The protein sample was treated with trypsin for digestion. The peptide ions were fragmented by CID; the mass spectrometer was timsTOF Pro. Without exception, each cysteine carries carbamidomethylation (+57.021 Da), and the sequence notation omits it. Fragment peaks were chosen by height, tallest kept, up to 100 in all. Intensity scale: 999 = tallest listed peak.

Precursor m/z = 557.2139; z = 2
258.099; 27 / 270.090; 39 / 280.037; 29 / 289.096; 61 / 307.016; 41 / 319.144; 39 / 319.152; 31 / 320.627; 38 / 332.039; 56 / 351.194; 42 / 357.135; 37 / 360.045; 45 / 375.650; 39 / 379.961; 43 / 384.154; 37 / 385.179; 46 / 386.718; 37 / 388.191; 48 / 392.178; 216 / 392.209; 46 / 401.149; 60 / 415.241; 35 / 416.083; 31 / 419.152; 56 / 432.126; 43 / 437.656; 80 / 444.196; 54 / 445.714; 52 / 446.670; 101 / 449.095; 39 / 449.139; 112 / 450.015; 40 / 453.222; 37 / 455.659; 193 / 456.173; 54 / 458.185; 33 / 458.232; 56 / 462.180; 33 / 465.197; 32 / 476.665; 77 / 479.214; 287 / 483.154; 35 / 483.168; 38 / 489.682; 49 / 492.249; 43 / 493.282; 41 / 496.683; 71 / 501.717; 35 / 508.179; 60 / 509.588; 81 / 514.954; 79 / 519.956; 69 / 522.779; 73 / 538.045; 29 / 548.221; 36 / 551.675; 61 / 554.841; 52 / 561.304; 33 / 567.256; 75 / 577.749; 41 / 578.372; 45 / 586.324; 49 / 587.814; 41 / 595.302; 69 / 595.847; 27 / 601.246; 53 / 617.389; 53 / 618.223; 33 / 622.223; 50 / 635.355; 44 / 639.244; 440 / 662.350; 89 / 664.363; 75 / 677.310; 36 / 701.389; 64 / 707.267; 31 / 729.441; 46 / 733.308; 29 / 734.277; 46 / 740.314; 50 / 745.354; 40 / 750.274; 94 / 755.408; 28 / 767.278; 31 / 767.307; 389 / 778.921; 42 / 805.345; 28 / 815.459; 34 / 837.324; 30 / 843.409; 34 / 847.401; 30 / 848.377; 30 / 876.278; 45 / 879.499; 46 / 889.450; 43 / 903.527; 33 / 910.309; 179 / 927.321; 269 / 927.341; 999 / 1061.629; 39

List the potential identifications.
SVCQCSGCR
Probability correct: 98%

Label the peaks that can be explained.
392.178 y3, 479.214 y4, 639.244 y5, 767.278 y6, 384.154 y6^2, 927.321 y7, 462.180 y4-17, 622.223 y5-17, 750.274 y6-17, 910.309 y7-17, 455.659 y7-17^2, 319.144 a3, 548.221 prec-18^2

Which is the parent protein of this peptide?
Vacuolar-sorting receptor 7 (VSR7, Q8L7E3), residues 522 to 530 (other genes whose proteins hold it: 4).